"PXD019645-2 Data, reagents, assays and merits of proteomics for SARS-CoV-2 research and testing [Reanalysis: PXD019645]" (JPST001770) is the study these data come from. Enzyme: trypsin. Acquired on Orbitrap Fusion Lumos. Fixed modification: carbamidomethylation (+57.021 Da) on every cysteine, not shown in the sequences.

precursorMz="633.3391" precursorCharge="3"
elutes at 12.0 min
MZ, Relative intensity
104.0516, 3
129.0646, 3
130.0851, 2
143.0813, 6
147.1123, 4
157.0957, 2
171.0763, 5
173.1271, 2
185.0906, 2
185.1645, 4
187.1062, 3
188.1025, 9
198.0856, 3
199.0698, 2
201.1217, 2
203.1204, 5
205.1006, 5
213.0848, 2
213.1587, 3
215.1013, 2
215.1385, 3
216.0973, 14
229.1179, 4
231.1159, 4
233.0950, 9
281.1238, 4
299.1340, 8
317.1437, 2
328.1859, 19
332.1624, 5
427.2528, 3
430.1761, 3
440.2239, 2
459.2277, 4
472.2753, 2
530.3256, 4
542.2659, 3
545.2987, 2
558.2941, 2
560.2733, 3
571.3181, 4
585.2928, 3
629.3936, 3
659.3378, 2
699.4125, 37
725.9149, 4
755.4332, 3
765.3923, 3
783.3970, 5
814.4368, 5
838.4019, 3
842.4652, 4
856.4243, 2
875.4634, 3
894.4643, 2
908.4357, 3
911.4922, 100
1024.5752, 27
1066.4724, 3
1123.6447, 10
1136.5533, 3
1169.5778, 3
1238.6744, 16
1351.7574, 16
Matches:
- NTTMVLDVLPDARPVEK | 0.99
Elemental formula: C82H140N22O27S
Monoisotopic mass: 1896.9979 Da
Backbone bonds with an ion: 12 of 16
Observed mass: 1896.995 Da
Annotated peaks: 911.4922: y8+, 699.4125: y6+, 1024.5752: y9+, 328.1859: int VLD, 1238.6744: y11+, 1351.7574: y12+, 216.0973: b2+, 1123.6447: y10+, 188.1025: a2+, 233.0950: int TM, 299.1340: b3-H2O+, 332.1624: int TMV, 205.1006: int TM-CO, 203.1204: int MV-CO, 814.4368: y7+, 231.1159: int MV, 459.2277: int MVLD, 147.1123: y1+, 725.9149: y13++, 185.1645: int VL-CO, 229.1179: int LD, 213.1587: int VL, 430.1761: b4-H2O+, 427.2528: int VLDV, 104.0516: Imm-M, 198.0856: b2-H2O+, 187.1062: int DV-CO, 440.2239: int PDAR, 472.2753: y4+, 856.4243: b8-H2O+, 185.0906: int PD-CO, 199.0698: b2-NH3+, 317.1437: b3+, 213.0848: int PD, 201.1217: int LD-CO, 894.4643: y8-NH3+, 215.1013: int DV, 130.0851: y1-NH3+